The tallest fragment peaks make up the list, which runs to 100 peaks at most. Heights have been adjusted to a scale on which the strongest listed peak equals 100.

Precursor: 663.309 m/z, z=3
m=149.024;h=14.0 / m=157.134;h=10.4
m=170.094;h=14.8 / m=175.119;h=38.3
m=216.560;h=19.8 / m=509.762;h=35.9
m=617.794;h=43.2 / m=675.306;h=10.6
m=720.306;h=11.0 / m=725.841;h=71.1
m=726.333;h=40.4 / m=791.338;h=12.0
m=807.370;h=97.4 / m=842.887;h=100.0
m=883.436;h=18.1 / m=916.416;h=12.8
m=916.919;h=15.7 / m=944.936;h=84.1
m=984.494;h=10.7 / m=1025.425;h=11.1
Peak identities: y(1) at 175.119 | y(8)++ at 509.762 | y(10)++ at 617.794 | y(11)++ at 675.306 | y(12)++ at 725.841 | y(13)++ at 807.370 | y(14)++ at 842.887 | y(15)++ at 916.416 | y(15)++ iso1 at 916.919 | y(16)++ at 944.936
Rank 1: VGFAYTDTDRQNYNPAR
Probability: 90%
PTMs: none
Monoisotopic mass: 1986.9184 Da
Share of listed intensity explained: 76%
Neutral mass: 1986.905 Da
Order taken from the database: T8-D9, R10-A16

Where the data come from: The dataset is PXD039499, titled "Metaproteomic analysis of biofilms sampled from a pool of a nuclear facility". Recorded for this sample: organism: biofilm bacterial community (Sphingomonas, Caulobacter, Acidovorax); material: biofilm scraped from pool wall; setting: storage pool for radioactive materials in a nuclear facility. The digest was prepared with trypsin. Note that the instrument was Q Exactive HF.